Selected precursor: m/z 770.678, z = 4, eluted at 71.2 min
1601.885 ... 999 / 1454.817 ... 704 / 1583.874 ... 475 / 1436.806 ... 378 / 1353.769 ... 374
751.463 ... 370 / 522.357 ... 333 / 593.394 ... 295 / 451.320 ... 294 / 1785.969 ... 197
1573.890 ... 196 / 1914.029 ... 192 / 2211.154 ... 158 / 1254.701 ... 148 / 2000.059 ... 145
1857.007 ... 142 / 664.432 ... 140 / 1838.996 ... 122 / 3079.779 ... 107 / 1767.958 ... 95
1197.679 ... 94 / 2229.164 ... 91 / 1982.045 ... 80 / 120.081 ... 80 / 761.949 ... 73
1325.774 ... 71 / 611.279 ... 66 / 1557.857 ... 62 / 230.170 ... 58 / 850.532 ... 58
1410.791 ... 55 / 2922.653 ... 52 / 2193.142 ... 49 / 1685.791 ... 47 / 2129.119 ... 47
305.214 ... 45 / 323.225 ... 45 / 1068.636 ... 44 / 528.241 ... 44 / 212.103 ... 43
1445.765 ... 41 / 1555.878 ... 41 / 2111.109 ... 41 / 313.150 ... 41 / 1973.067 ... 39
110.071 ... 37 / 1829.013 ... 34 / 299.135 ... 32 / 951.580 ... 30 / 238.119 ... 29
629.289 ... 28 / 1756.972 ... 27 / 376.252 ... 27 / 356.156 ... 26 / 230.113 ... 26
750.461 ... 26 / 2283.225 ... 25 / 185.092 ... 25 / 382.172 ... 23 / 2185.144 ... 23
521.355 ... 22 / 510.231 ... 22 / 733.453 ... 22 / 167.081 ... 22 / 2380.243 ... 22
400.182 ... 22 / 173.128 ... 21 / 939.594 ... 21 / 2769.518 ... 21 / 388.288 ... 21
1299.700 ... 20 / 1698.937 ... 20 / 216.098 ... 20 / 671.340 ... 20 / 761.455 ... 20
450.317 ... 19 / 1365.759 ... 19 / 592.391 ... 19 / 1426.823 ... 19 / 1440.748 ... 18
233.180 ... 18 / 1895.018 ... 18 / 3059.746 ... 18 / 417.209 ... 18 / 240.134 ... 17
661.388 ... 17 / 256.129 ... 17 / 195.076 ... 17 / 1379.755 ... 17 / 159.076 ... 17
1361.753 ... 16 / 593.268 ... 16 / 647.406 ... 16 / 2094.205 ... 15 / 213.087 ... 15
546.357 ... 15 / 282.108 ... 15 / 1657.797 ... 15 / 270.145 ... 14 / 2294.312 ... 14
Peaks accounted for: 1601.885 is b9+, 1454.817 is b8+, 1583.874 is b9-H2O+, 1436.806 is b8-H2O+, 1353.769 is b7+, 751.463 is y5+, 522.357 is y2+, 593.394 is y3+, 451.320 is y1+, 1785.969 is b11+, 1573.890 is a9+, 1914.029 is b13+, 1254.701 is b6+, 1857.007 is b12+, 664.432 is y4+, 1838.996 is b12-H2O+, 1767.958 is b11-H2O+, 1197.679 is b5+, 120.081 is immonium F, 1325.774 is a7+, 850.532 is y6+, 2129.119 is b15+, 305.214 is cleaved tag, 1068.636 is b4+, 528.241 is int PSAGSQ, 212.103 is int QT-H2O, 2111.109 is b15-H2O+, 313.150 is int PSAG, 1829.013 is a12+, 951.580 is y7+, 238.119 is int PSA-H2O, 376.252 is b1+, 230.113 is int QT, 185.092 is int PS, 733.453 is y5-H2O+, 167.081 is int PS-H2O, 400.182 is int PSAGS, 939.594 is b3+, 1698.937 is b10+, 216.098 is int SQ, 1426.823 is a8+, 256.129 is int PSA, 159.076 is int SA, 647.406 is y4-NH3+
Match: [TMTpro]-AMK[TMTpro]EEGVTFPSAGSQTVSAAAK[TMTpro], probability 99%
Mods: a TMTpro tag on the N-terminus, a TMTpro tag on K3 and a TMTpro tag on K22
Elemental formula: C116[13C]21H226N28[15N]6O42S
Share of listed intensity explained: 76%
Bonds covered: 19 of 21
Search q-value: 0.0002
Protein match: Signal transducing adapter molecule 2 (Stam2, Q5XHY7)
Protein positions: 135-156
Species: Rattus norvegicus

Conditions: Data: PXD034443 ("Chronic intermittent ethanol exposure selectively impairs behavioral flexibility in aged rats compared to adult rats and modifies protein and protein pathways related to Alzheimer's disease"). This one is from Rattus norvegicus. Conditions of this sample: material: hippocampus; time: young adult (8 weeks old at start); tmt mix: ethanol gavage and water gavage rats; fraction: 7. The enzyme used for digestion was trypsin. Data acquired on Q Exactive HF.